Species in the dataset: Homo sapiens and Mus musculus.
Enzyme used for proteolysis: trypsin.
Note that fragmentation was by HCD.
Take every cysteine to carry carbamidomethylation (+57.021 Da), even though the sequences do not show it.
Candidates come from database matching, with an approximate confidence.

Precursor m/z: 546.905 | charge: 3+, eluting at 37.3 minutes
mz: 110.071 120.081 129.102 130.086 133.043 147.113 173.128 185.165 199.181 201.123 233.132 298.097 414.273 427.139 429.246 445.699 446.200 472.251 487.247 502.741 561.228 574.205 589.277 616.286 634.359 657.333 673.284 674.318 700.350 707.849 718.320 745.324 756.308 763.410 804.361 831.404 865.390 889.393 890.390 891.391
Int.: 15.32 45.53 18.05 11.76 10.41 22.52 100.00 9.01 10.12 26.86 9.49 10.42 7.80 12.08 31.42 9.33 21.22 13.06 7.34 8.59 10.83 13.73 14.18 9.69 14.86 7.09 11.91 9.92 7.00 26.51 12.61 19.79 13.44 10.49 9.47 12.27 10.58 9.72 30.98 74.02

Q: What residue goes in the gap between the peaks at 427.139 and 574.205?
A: The residue matching the gap of 147.066 is phenylalanine (F), residue mass 147.068.

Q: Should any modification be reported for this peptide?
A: No reportable modification.

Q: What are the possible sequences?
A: CHEFVTFECPGAGK
Estimated confidence: 99%

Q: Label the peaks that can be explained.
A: y(1) 147.11, y(5) 429.25, y(6) 589.28, y(7) 718.32, y(8) 865.39, b(2) 298.10, b(3) 427.14, b(4) 574.21, b(5) 673.28, y(1)-H2O 129.10, y(1)-NH3 130.09, b(6)-H2O 756.31, a(1) 133.04, H immonium 110.07, F immonium 120.08

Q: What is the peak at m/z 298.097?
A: The peak at m/z 298.097 is the ion b(2), which here means the first 2 residues (CH), charge 1+.

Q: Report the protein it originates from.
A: Protein kinase C gamma type (PRKCG, P05129, Homo sapiens), residues 77 to 90; number of other genes with the same peptide: 1.